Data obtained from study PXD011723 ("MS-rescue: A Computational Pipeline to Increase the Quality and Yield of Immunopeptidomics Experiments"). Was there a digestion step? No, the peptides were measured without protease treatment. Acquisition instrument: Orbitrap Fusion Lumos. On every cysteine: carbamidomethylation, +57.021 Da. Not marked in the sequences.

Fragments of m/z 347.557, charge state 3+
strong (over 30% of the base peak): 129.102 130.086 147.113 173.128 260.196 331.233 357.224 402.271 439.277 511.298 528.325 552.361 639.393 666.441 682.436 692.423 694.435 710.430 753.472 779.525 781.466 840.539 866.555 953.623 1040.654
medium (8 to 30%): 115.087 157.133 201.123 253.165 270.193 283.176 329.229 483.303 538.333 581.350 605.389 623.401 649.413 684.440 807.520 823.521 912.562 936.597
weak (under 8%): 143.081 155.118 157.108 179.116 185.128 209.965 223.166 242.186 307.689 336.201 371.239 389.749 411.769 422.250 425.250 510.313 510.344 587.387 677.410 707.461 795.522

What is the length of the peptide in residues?
Peptide length = 10 residues.

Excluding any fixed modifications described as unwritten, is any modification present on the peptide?
No, nothing to report.

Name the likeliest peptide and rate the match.
SLRPGKAALK
Posterior probability: 0.99

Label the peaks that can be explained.
- int AA-28, 115.087
- y1-18, 129.102
- y1-17, 130.086
- int AA, 143.081
- y1, 147.113
- int AL-28, 157.133
- a2, 173.128
- b3(2+), 179.116
- int AL, 185.128
- b2, 201.123
- y2-18, 242.186
- y2, 260.196
- int LR, 270.193
- int PGK, 283.176
- a3, 329.229
- y3, 331.233
- b3, 357.224
- y4, 402.271
- int PGKAA, 425.250
- int RPGK, 439.277
- a5, 483.303
- b5, 511.298
- int PGKAAL, 538.333
- y6, 587.387
- b6, 639.393
- a7, 682.436
- y7, 684.440
- b7-18, 692.423
- b7, 710.430
- a8, 753.472
- b8, 781.466
- y8-17, 823.521
- y8, 840.539
- y9-17, 936.597
- y9, 953.623
- precursor, 1040.654

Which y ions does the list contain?
y1, y2, y3, y4, y6, y7, y8 and y9.

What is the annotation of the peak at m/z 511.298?
The m/z 511.298 peak is b5, meaning the first 5 residues (SLRPG), charge 1+.

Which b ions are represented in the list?
b2, b3, b5, b6, b7 and b8.

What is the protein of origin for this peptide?
Rotatin (RTTN, Q86VV8), residues 1904 to 1913.